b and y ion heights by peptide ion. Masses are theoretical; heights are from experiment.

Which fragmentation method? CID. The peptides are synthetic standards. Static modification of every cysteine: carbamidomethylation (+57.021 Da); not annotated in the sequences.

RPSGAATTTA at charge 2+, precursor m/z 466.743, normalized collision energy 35
191.103 148 y2
254.161 38 b2
292.150 42 y3
393.198 52 y4
398.215 10 b4
422.220 999 b9^2
535.272 22 y6
540.289 79 b6
641.337 99 b7
679.326 29 y8
742.384 289 b8
843.432 30 b9

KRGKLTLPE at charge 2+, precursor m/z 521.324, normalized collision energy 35
148.060 18 y1
245.113 671 y2
285.203 10 b2
292.206 19 b5^2
342.225 20 b3
358.197 31 y3
399.271 128 b7^2
447.798 835 b8^2
457.277 241 y8^2
459.245 8 y4
470.320 49 b4
572.329 4 y5
583.404 46 b5
684.452 22 b6
700.424 14 y6
757.445 26 y7
797.536 999 b7
894.588 203 b8
913.547 382 y8

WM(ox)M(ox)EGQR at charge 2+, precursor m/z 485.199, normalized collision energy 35
175.119 252 y1
245.124 23 y4^2
303.178 88 y2
318.642 54 y5^2
334.122 272 b2
360.199 314 y3
392.160 174 y6^2
481.157 2 b3
489.242 59 y4
610.200 154 b4
636.277 999 y5
667.221 34 b5
783.312 242 y6
795.280 99 b6

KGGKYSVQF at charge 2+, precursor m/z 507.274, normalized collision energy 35
166.086 143 y1
186.124 27 b2
243.145 24 b3
294.145 205 y2
311.171 2 b6^2
371.240 128 b4
386.205 4 y6^2
393.213 296 y3
424.735 800 b8^2
480.245 52 y4
534.303 52 b5
621.336 129 b6
643.309 45 y5
720.404 683 b7
771.404 21 y6
828.425 72 y7
848.462 215 b8
885.446 999 y8

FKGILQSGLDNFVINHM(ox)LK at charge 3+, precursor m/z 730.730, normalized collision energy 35
223.642 6 b4^2
260.197 7 y2
276.171 69 b2
280.184 10 b5^2
333.192 10 b3
344.213 8 b6^2
386.213 22 y6^2
407.232 35 y3
416.240 12 b8^2
435.747 28 y7^2
446.276 25 b4
509.281 22 y8^2
530.295 16 b10^2
544.291 46 y4
559.360 63 b5
566.303 81 y9^2
587.317 48 b11^2
623.816 73 y10^2
658.334 145 y5
660.851 86 b12^2
687.419 162 b6
710.385 183 b13^2
752.385 129 y13^2
766.927 18 b14^2
771.418 150 y6
774.451 35 b7
816.414 76 y14^2
823.949 43 b15^2
831.472 41 b8
870.487 134 y7
872.956 207 y15^2
892.478 78 b16^2
929.498 85 y16^2
944.556 22 b9
958.009 999 y17^2
1017.555 31 y8
1022.056 43 y18^2
1059.583 49 b10
1131.598 20 y9
1173.626 22 b11
1246.625 15 y10
1320.695 22 b12
1359.709 3 y11
1416.730 7 y12
1419.763 7 b13
1532.847 2 b14
1857.989 2 y16

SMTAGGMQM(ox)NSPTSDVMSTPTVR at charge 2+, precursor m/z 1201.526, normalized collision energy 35
375.235 7 y3
448.186 7 b5
472.288 708 y4
505.208 5 b6
573.336 255 y5
597.295 14 y11^2
636.248 25 b7
645.822 8 y12^2
660.367 416 y6
689.338 8 y13^2
746.359 41 y14^2
764.307 16 b8
791.408 521 y7
819.877 15 y15^2
883.906 35 y16^2
890.476 267 y8
911.342 75 b9
949.426 26 y17^2
977.937 80 y18^2
1005.503 173 y9
1006.448 261 y19^2
1025.385 140 b10
1041.966 179 y20^2
1092.490 426 y21^2
1092.535 426 y10
1112.417 310 b11
1193.583 21 y11
1209.470 4 b12
1290.636 999 y12
1310.517 52 b13
1377.668 417 y13
1397.549 31 b14
1491.711 288 y14
1512.576 127 b15
1611.645 277 b16
1638.746 125 y15
1742.685 262 b17
1766.805 99 y16
1829.717 110 b18
1897.845 33 y17
1930.765 360 b19
1954.867 18 y18

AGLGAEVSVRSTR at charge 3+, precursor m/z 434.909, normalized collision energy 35
129.066 4 b2
175.119 1 y1
242.150 53 b3
260.154 2 y4^2
276.167 1 y2
299.171 35 b4
309.688 7 y5^2
353.204 19 y6^2
363.199 1 y3
370.208 27 b5
402.738 36 y7^2
467.259 126 y8^2
470.764 5 b10^2
499.251 7 b6
502.778 115 y9^2
514.280 1 b11^2
519.300 1 y4
531.289 999 y10^2
564.804 1 b12^2
587.831 170 y11^2
598.320 5 b7
616.341 72 y12^2
618.368 1 y5
685.352 2 b8
705.400 1 y6
784.420 1 b9

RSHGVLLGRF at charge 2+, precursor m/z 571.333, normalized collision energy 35
166.086 44 y1
244.140 61 b2
269.148 73 b5^2
322.187 39 y2
325.690 135 b6^2
379.209 94 y3
381.199 77 b3
381.237 77 y7^2
382.232 530 b7^2
410.743 102 b8^2
438.221 80 b4
449.767 206 y8^2
488.794 999 b9^2
492.293 141 y4
493.283 186 y9^2
537.289 293 b5
605.377 115 y5
650.373 360 b6
704.445 69 y6
761.467 193 y7
763.457 341 b7
820.479 206 b8
898.526 290 y8
976.580 44 b9
985.558 316 y9

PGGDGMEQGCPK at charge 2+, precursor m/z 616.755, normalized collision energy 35
212.103 67 b3
244.166 243 y2
327.130 563 b4
384.151 35 b5
404.196 76 y3
461.218 276 y4
511.208 36 y9^2
515.192 97 b6
539.718 38 y10^2
568.229 78 y11^2
589.276 347 y5
644.234 162 b7
718.319 454 y6
772.293 99 b8
829.315 31 b9
849.359 156 y7
906.381 999 y8
989.345 215 b10
1021.408 80 y9
1078.429 235 y10
1086.398 13 b11
1135.451 287 y11

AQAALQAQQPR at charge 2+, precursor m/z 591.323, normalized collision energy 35
175.119 31 y1
200.103 185 b2
271.140 216 b3
272.172 955 y2
300.167 8 y5^2
342.177 186 b4
364.196 13 y6^2
400.230 680 y3
420.738 26 y7^2
455.261 404 b5
456.257 82 y8^2
491.775 251 y9^2
528.289 535 y4
555.804 30 y10^2
583.320 433 b6
599.326 763 y5
654.357 294 b7
727.385 999 y6
782.416 472 b8
840.469 574 y7
910.474 992 b9
911.506 734 y8
982.543 524 y9
1007.527 22 b10

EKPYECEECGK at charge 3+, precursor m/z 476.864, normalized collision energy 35
147.113 14 y1
178.102 1 b3^2
182.586 7 y3^2
204.134 115 y2
247.107 53 y4^2
258.145 8 b2
311.629 79 y5^2
324.155 20 b5^2
355.198 2 b3
364.165 308 y3
391.644 877 y6^2
404.171 25 b6^2
456.165 258 y7^2
468.692 22 b7^2
493.208 999 y4
518.261 8 b4
533.213 54 b8^2
537.697 30 y8^2
586.223 932 y9^2
613.229 12 b9^2
622.250 713 y5
641.739 5 b10^2
647.304 70 b5
650.271 13 y10^2
782.281 260 y6
807.334 3 b6
911.323 3 y7
936.377 1 b7

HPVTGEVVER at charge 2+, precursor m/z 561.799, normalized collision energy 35
175.119 24 y1
235.119 403 b2
304.162 10 y2
316.174 110 y5^2
334.187 16 b3
395.209 1 y7^2
403.230 9 y3
435.235 16 b4
492.257 8 b5
493.269 999 y9^2
502.298 55 y4
621.299 21 b6
631.341 7 y5
688.362 71 y6
720.367 10 b7
789.410 286 y7
819.436 9 b8
888.479 619 y8
948.479 23 b9
985.531 240 y9

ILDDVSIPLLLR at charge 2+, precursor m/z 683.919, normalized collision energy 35
227.175 35 b2
288.203 35 y2
342.202 44 b3
401.287 24 y3
406.274 1 y7^2
457.229 60 b4
513.321 2 y9^2
514.371 14 y4
556.298 263 b5
570.835 4 y10^2
611.424 999 y5
627.377 15 y11^2
643.330 114 b6
724.508 191 y6
756.414 224 b7
811.540 865 y7
853.467 6 b8
910.608 92 y8
966.551 8 b9
1025.635 62 y9
1079.635 14 b10
1140.662 290 y10
1192.719 14 b11
1253.746 8 y11